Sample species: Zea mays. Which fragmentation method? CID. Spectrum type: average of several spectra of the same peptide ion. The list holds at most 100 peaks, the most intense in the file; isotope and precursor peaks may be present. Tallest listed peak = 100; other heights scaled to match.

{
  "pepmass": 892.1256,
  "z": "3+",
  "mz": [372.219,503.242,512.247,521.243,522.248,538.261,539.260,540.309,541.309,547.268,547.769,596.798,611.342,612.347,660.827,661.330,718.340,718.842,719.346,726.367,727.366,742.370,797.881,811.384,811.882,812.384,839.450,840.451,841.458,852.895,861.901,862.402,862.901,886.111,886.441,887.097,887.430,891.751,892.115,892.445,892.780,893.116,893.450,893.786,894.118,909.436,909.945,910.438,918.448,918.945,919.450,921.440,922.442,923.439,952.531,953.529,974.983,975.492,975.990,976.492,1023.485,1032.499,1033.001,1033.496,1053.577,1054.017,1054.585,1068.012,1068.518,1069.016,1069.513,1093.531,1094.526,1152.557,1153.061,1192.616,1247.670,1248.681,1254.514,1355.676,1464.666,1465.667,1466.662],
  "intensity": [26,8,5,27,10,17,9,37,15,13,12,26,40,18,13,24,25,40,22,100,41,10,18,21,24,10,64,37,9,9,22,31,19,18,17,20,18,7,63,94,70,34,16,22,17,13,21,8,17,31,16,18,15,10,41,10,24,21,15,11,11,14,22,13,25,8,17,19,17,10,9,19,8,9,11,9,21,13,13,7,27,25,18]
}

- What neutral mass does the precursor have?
  (m/z − 1.00728) × 3 = 2673.355 Da.

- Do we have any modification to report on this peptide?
  None.

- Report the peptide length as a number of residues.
  It contains 26 residues.

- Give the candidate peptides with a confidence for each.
  - PQHASPFGVTAVQDWTLLDAPAPGAK 0.99

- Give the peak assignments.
  - 372.219: y4
- 540.309: y6
- 611.342: y7
- 726.367: y8
- 839.450: y9
- 952.531: y10
- 1053.577: y11
- 521.243: b5
- 921.440: b9
- 1093.531: b11
- 547.268: b11++
- 596.798: b12++
- 660.827: b13++
- 718.340: b14++
- 811.384: b15++
- 861.901: b16++
- 918.448: b17++
- 974.983: b18++
- 1032.499: b19++
- 1068.012: b20++
- 538.261: b11-H2O++
- 852.895: b16-H2O++
- 909.436: b17-H2O++
- 1023.485: b19-H2O++
- 893.450: a9
- 886.111: p-H2O+++
- 892.115: p+++
- 522.248: b5 isotope
- 541.309: y6 isotope
- 547.769: b11++ isotope
- 612.347: y7 isotope
- 718.842: b14++ isotope
- 719.346: b14++ 2nd isotope
- 727.366: y8 isotope
- 811.882: b15++ isotope
- 812.384: b15++ 2nd isotope
- 840.451: y9 isotope
- 841.458: y9 2nd isotope
- 862.402: b16++ isotope
- 862.901: b16++ 2nd isotope
- 886.441: p-H2O+++ isotope
- 892.445: p+++ isotope
- 892.780: p+++ 2nd isotope
- 893.116: p+++ 3rd isotope
- 909.945: b17-H2O++ isotope
- 910.438: b17-H2O++ 2nd isotope
- 918.945: b17++ isotope
- 919.450: b17++ 2nd isotope
- 922.442: b9 isotope
- 923.439: b9 2nd isotope
- 953.529: y10 isotope
- 975.492: b18++ isotope
- 975.990: b18++ 2nd isotope
- 976.492: b18++ 3rd isotope
- 1033.001: b19++ isotope
- 1033.496: b19++ 2nd isotope
- 1054.585: y11 isotope
- 1068.518: b20++ isotope
- 1069.016: b20++ 2nd isotope
- 1069.513: b20++ 3rd isotope
- 1094.526: b11 isotope